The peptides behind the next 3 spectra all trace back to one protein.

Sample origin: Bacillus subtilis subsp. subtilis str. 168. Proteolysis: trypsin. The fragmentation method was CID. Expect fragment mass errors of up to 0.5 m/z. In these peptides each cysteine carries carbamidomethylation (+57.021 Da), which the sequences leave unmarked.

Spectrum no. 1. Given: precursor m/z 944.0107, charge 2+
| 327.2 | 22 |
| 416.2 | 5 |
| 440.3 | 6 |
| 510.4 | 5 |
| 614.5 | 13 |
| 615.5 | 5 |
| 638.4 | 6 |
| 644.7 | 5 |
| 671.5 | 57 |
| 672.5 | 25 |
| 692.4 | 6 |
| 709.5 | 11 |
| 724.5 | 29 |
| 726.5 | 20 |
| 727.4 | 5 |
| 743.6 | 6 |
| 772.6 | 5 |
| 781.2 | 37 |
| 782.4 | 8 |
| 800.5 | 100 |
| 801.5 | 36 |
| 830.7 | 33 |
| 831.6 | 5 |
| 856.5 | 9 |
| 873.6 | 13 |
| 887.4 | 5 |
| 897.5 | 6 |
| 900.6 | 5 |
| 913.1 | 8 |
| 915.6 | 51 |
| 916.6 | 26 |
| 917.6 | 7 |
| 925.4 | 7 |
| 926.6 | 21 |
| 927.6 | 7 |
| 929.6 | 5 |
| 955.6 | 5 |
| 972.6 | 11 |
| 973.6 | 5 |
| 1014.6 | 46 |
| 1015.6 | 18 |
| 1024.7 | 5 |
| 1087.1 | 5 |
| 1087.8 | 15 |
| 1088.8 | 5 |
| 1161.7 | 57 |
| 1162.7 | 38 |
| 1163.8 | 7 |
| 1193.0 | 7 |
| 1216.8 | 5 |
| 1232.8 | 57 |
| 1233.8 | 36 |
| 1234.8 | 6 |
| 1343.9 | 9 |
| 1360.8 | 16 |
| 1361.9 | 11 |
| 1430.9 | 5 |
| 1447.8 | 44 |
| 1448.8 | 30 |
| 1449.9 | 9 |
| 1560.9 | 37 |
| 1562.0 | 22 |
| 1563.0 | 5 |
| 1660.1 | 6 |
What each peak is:
y5: 614.5
y6 +G: 671.5
y7 +E: 800.5
y8 +D: 915.6
y9 +V: 1014.6
y10 +F: 1161.7
y11 +A: 1232.8
y12 +Q: 1360.8
y13 +S: 1447.8
y13 2+: 724.5
y14 +I: 1560.9
y14 2+: 781.2
y15 +V: 1660.1
y15 2+: 830.7
y16 2+ +L: 887.4
b3 +NLV: 327.2
b4 +I: 440.3
b7 +SQA: 726.5
b8 +F: 873.6
b9 +V: 972.6
b10 +D: 1087.8
b11 +E: 1216.8
y8-H2O: 897.5
y12-NH3: 1343.9
y13-NH3: 1430.9
b5-NH3: 510.4
b6-NH3: 638.4
b7-NH3: 709.5
b8-NH3: 856.5
b9-NH3: 955.6
y5 13C: 615.5
y6 13C: 672.5
b7 13C: 727.4
y7 13C: 801.5
y8 13C: 916.6
b9 13C: 973.6
y9 13C: 1015.6
b10 13C: 1088.8
y10 13C: 1162.7
y11 13C: 1233.8
y12 13C: 1361.9
y13 13C: 1448.8
y14 13C: 1562.0
Call: NLVISQAFVDEGPTLKR
Reliability: 99%
Competing matches: none in contention

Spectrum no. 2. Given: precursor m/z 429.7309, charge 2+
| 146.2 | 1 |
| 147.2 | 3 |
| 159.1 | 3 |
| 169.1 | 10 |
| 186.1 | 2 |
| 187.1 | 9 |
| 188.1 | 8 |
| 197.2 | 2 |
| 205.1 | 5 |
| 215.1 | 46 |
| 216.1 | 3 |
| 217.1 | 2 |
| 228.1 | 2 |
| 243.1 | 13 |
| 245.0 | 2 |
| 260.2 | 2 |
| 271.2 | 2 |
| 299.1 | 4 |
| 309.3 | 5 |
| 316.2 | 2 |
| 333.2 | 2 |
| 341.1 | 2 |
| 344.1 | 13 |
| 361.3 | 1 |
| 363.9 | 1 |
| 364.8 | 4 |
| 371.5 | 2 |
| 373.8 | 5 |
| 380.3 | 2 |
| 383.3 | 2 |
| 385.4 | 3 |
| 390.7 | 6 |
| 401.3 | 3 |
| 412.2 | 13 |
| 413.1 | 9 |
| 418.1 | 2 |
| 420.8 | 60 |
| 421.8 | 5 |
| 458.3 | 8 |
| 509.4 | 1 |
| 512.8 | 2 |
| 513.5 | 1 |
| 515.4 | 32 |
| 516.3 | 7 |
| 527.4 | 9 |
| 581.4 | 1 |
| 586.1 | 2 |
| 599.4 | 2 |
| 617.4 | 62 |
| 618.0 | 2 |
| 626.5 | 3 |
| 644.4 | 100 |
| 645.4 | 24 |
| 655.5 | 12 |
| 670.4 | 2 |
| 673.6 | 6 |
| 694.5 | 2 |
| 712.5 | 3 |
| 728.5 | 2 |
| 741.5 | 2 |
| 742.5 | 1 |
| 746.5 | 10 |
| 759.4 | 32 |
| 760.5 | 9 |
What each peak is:
y1 +K: 147.2
y4 +PTL: 458.3
y5 +G: 515.4
y6 +E: 644.4
y7 +D: 759.4
b2 +VD: 215.1
b3 +E: 344.1
b4 +G: 401.3
b7 +PTL: 712.5
y2-NH3: 243.1
y7-H2O: 741.5
a2: 187.1
precursor-H2O 2+: 420.8
y5 13C: 516.3
y6 13C: 645.4
y7-H2O 13C: 742.5
y7 13C: 760.5
Call: VDEGPTLK
Reliability: 99%
Competing matches: none in contention

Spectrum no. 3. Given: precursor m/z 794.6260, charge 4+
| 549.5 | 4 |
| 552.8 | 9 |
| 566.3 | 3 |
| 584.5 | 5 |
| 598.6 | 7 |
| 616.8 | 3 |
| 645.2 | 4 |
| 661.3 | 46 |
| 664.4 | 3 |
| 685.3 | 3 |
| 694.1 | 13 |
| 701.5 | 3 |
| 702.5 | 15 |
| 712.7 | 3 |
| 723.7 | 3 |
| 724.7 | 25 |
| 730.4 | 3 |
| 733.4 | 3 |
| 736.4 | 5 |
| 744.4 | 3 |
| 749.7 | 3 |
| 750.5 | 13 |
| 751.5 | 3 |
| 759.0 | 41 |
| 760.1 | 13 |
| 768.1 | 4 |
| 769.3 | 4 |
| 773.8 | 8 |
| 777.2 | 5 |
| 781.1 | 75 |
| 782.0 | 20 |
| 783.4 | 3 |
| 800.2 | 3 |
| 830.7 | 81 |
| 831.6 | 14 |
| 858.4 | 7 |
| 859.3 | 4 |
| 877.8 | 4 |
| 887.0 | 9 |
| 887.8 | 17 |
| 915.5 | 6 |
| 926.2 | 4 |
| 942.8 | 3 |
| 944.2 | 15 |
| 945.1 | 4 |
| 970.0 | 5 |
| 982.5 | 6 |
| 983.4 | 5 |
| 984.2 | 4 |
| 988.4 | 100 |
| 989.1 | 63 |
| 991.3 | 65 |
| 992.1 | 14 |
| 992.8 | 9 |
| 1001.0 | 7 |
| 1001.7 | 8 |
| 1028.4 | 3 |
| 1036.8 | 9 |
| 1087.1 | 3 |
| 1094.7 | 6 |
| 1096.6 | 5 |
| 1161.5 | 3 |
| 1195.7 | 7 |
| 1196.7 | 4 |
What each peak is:
y8: 915.5
y10 +FV: 1161.5
y13 2+ +SQA: 724.7
y14 2+ +I: 781.1
y15 2+ +V: 830.7
y16 2+ +L: 887.0
y17 2+ +N: 944.2
y19 2+ +AN: 1036.8
y21 3+ +MD: 773.8
b5: 566.3
b7 +YE: 858.4
b9 2+ +MD: 552.8
b12 2+ +ANN: 702.5
b13 2+ +L: 759.0
b7 13C: 859.3
Call: NAEHNYEMDANNLVISQAFVDEGPTLKR
Reliability: 99%
Competing matches: none in contention

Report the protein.
Large ribosomal subunit protein uL22 (rplV, P42060).

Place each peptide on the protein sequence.
NAEHNYEMDANNLVISQAFVDEGPTLKR (57-84), NLVISQAFVDEGPTLKR (68-84), VDEGPTLK (76-83).

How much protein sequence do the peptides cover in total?
25% of the sequence (28 out of 113 residues).